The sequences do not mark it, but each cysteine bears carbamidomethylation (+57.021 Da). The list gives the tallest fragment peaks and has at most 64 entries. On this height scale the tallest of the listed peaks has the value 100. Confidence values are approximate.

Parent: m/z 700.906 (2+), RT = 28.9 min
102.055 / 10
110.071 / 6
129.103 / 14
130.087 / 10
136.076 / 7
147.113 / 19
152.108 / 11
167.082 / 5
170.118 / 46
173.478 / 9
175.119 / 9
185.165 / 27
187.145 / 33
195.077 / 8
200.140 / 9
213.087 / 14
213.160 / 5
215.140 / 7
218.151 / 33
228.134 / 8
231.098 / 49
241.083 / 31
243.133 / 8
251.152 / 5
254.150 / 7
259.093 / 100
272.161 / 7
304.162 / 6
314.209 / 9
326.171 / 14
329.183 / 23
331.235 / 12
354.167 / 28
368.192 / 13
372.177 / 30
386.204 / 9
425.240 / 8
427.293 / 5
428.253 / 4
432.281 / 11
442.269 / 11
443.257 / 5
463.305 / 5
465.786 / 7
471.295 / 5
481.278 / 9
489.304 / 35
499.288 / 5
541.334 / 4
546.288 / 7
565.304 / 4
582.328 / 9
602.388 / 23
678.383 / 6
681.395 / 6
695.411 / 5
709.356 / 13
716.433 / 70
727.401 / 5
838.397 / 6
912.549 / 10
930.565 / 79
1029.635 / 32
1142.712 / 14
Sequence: EELVK[hydroxyisobutyryl]NLGTIAK, fairly high, 90%
PTMs: hydroxyisobutyrylation on K5; Calculated monoisotopic mass: 1399.7922 Da; Share of listed intensity explained: 77%; Observed mass: 1399.797 Da
Fragment assignments:
a1: 102.055
y1-H2O: 129.103
y1-NH3: 130.087
y1: 147.113
int LV-CO: 185.165
int TI-CO: 187.145
y2-H2O: 200.140
int LV: 213.160
int TI: 215.140
y2: 218.151
int NL: 228.134
a2: 231.098
b2-H2O: 241.083
int EL: 243.133
int LGT-H2O: 254.150
b2: 259.093
int LGT: 272.161
y3-NH3: 314.209
int K[hydroxyisobutyryl]N: 329.183
y3: 331.235
b3-H2O: 354.167
b3: 372.177
int NLGT: 386.204
int LVK[hydroxyisobutyryl]: 427.293
int VK[hydroxyisobutyryl]N: 428.253
y4: 432.281
int K[hydroxyisobutyryl]NL: 442.269
y8 2+: 465.786
y5-H2O: 471.295
y5: 489.304
int K[hydroxyisobutyryl]NLG: 499.288
int LVK[hydroxyisobutyryl]N: 541.334
y6: 602.388
y7: 716.433
y8-H2O: 912.549
y8: 930.565
y9: 1029.635
y10: 1142.712

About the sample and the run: Sample from Mus musculus. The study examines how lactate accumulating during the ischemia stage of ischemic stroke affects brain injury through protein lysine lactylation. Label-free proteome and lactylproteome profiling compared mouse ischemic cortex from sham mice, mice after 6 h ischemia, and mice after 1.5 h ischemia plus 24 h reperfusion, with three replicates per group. The digest was prepared with trypsin. MS instrument: Q Exactive Plus | fragmentation: HCD.